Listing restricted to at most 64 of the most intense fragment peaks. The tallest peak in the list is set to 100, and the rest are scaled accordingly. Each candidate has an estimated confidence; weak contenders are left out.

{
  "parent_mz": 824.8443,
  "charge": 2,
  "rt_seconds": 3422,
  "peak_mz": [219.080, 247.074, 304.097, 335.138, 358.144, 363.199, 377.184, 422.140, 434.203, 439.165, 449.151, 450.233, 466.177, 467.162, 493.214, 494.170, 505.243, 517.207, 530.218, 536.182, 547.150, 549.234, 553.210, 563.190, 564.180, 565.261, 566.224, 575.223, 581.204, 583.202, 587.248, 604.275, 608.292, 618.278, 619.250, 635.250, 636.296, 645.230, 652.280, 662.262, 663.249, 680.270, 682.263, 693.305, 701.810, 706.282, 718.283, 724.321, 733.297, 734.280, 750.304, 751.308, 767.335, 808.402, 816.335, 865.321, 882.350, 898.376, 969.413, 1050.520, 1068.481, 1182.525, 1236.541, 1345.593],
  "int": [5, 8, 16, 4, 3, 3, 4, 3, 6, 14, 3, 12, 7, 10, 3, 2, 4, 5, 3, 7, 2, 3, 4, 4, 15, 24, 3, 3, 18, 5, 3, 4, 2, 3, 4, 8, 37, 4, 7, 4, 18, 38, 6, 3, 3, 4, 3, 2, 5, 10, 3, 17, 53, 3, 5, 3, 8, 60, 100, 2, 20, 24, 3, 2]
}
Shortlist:
1. DMGYNVAMMADSTSR (very high)
Formula: C65H105N19O25S3
Theoretical neutral mass: 1647.6691 Da
Bonds covered: 11 of 14
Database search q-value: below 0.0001
Measured neutral mass: 1647.674 Da
Order not fixed by the main ion series: D1-M2, T13-R15
Assigned peaks: y3 (363.199), y4 (450.233), y5 (565.261), y6 (636.296), y7 (767.335), y8 (898.376), y9 (969.413), y10 (1068.481), y11 (1182.525), y12 (1345.593), y13²⁺ (701.810), b2 (247.074), b3 (304.097), b4 (467.162), b5 (581.204), b6 (680.270), b7 (751.308), b8 (882.350), y7-NH3 (750.304), b4-H2O (449.151), b5-H2O (563.190), b5-NH3 (564.180), b6-H2O (662.262), b6-NH3 (663.249), b7-H2O (733.297), b7-NH3 (734.280), b8-NH3 (865.321), a2 (219.080), a4 (439.165), a5 (553.210), a6 (652.280), precursor-NH3²⁺ (816.335), GYN internal (335.138), YNV internal (377.184), GYNV internal (434.203), MGYN internal (466.177)

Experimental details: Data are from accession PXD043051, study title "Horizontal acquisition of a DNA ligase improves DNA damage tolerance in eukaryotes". Sample organism: Adineta vaga. Sample details: material: whole animal soluble protein extract. Proteolytic enzyme: trypsin. The measurements were made on timsTOF Pro.